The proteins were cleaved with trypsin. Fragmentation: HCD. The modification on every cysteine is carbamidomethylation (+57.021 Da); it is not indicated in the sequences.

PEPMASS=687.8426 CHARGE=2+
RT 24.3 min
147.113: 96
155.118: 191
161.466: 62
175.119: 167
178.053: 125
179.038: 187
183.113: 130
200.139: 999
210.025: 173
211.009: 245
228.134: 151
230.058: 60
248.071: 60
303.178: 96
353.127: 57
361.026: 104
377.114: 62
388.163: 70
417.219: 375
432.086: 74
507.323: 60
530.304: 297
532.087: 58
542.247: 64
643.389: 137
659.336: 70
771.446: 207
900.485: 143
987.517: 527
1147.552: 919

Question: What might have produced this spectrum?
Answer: NICSEQLINQR 99%

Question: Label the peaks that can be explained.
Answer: 175.119 [y1], 200.139 [a2], 228.134 [b2], 230.058 [internal CS-H2O], 248.071 [internal CS], 303.178 [y2], 377.114 [internal CSE], 388.163 [b3], 417.219 [y3], 530.304 [y4], 643.389 [y5], 771.446 [y6], 900.485 [y7], 987.517 [y8], 1147.552 [y9]

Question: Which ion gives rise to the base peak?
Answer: Ion: a2. m/z: 200.139. Corresponds to the first 2 residues (NI), charge 1+, minus CO.

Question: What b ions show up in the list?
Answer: b2 and b3.

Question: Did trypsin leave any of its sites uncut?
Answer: None.